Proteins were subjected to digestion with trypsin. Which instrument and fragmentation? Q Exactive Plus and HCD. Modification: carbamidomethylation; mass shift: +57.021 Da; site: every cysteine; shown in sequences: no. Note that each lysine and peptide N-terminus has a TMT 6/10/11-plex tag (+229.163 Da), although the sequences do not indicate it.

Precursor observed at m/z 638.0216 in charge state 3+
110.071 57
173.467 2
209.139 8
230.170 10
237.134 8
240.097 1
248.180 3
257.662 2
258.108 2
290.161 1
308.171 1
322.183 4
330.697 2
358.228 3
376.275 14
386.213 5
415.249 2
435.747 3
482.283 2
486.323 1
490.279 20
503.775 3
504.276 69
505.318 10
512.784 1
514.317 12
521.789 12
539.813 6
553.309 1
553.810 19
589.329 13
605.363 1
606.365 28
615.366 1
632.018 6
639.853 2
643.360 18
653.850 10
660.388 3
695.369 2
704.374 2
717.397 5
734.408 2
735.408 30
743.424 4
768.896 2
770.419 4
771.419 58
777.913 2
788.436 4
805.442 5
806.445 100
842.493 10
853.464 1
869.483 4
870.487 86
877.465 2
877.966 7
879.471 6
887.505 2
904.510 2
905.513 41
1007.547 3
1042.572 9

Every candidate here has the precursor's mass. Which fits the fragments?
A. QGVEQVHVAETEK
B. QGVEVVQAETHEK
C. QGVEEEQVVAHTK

Selected: A, QGVEQVHVAETEK. b and y ions matched in the spectrum: 22 for A, 10 for B and 7 for C.

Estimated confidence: 0.99
Fragment assignments:
m/z 110.071: imm H
m/z 209.139: internal VH-28
m/z 230.170: intact tag
m/z 237.134: internal VH
m/z 240.097: internal EQ-18
m/z 258.108: internal EQ
m/z 308.171: internal HVA
m/z 358.228: b1
m/z 376.275: y1
m/z 415.249: b2
m/z 486.323: a3
m/z 504.276: b7(2+)
m/z 505.318: y2
m/z 512.784: y7-18(2+)
m/z 514.317: b3
m/z 521.789: y7(2+)
m/z 553.810: b8(2+)
m/z 589.329: b9(2+)
m/z 606.365: y3
m/z 615.366: a4
m/z 632.018: precursor-18(3+)
m/z 643.360: b4
m/z 653.850: b10(2+)
m/z 695.369: b11-18(2+)
m/z 704.374: b11(2+)
m/z 717.397: y4-18
m/z 735.408: y4
m/z 743.424: a5
m/z 768.896: b12(2+)
m/z 771.419: b5
m/z 777.913: y12(2+)
m/z 788.436: y5-18
m/z 806.445: y5
m/z 842.493: a6
m/z 853.464: b6-17
m/z 870.487: b6
m/z 887.505: y6-18
m/z 905.513: y6
m/z 1007.547: b7
m/z 1042.572: y7